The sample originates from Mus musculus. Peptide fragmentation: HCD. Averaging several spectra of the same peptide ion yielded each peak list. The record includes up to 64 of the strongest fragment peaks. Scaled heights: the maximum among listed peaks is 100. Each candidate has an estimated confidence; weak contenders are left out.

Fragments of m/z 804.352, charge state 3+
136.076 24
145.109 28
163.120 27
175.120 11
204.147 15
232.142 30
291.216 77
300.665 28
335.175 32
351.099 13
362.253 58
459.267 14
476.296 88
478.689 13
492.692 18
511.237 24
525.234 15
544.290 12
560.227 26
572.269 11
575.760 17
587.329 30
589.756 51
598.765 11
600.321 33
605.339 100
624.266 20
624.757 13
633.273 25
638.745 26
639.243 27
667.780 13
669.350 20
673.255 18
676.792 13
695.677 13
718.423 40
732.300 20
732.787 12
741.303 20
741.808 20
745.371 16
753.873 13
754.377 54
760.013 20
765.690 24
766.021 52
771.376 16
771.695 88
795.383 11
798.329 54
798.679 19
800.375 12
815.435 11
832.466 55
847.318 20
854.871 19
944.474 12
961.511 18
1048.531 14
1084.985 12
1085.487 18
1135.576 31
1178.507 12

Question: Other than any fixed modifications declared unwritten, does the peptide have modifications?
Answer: Yep: an iTRAQ 4-plex tag on the N-terminus, phosphorylation on S5, carbamidomethylation on C7 and an iTRAQ 4-plex tag on K18.

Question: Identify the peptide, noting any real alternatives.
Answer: [+144.1021]-SPRDS[+79.9663]GC[+57.0215]YESSENLENAK[+144.1021]
Posterior probability: 98%

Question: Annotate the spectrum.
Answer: [(291.216, "y1 +K[+144.1021]"), (362.253, "y2 +A"), (476.296, "y3 +N"), (605.339, "y4 +E"), (718.423, "y5 +L"), (832.466, "y6 +N"), (961.511, "y7 +E"), (1135.576, "y9 +SS"), (232.142, "b1 +[+144.1021]-S"), (600.321, "b4 +PRD"), (300.665, "b4^2"), (492.692, "b7^2 +S[+79.9663]GC[+57.0215]"), (638.745, "b9^2 +YE"), (847.318, "b13^2"), (459.267, "y3-NH3"), (587.329, "y4-H2O"), (815.435, "y6-NH3"), (944.474, "y7-NH3"), (669.350, "b5-H3PO4"), (335.175, "b5-H3PO4^2"), (525.234, "b8-H3PO4^2"), (1178.507, "b9-H3PO4"), (589.756, "b9-H3PO4^2"), (633.273, "b10-H3PO4^2"), (673.255, "b10-H2O^2"), (676.792, "b11-H3PO4^2"), (741.303, "b12-H3PO4^2"), (854.871, "b14-H3PO4^2"), (204.147, "a1"), (771.695, "parent-H3PO4^3"), (798.679, "parent-NH3^3"), (136.076, "imm. Y"), (145.109, "tag ion"), (639.243, "b9^2 M+1"), (741.808, "b12-H3PO4^2 M+1")]

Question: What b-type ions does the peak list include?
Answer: b1, b4, b7, b9 and b13.